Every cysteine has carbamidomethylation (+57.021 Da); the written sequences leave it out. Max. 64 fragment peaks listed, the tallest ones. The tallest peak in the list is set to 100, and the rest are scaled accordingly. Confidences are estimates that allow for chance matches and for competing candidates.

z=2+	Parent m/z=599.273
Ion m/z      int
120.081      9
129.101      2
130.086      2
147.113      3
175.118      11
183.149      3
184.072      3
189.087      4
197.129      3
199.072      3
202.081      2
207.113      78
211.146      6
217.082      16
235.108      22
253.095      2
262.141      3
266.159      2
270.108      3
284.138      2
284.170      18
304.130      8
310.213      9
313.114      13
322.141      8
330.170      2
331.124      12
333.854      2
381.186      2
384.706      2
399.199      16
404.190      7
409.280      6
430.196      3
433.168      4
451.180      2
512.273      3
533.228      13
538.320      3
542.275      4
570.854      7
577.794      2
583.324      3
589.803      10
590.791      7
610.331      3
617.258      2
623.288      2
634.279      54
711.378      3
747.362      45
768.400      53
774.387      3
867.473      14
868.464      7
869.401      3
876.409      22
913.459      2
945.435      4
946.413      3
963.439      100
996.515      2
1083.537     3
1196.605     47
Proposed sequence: SFSELTENDR [99%]
PTMs: none; Matched intensity: 58%; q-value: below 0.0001; Taxon: Trichoplusia ni; Measured neutral mass: 1196.531 Da; Order taken from the database: S1-F2, N8-D9
What each peak is: 963.439 -> y_8 | 207.113 -> a_2 | 634.279 -> y_5 | 747.362 -> y_6 | 876.409 -> y_7 | 235.108 -> b_2 | 217.082 -> SE internal | 533.228 -> y_4 | 175.118 -> y_1 | 120.081 -> imm F | 322.141 -> b_3 | 304.130 -> b_3-H2O | 404.190 -> y_3 | 189.087 -> SE-CO internal | 433.168 -> b_4-H2O | 945.435 -> y_8-H2O | 430.196 -> y_7-NH3^2+ | 946.413 -> y_8-NH3 | 199.072 -> SE-H2O internal | 451.180 -> b_4 | 617.258 -> y_5-NH3

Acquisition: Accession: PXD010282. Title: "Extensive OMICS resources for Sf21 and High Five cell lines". Organisms in this study: Spodoptera frugiperda and Trichoplusia ni. Sample details: strain: High Five; material: cells; extract: tryptic peptides, high pH reversed-phase prefractionated; method: MaxQuant Andromeda peak list, HCD FTMS. The protease used was trypsin. Multiply charged fragments may be listed at their singly charged m/z, since the data were charge-deconvoluted.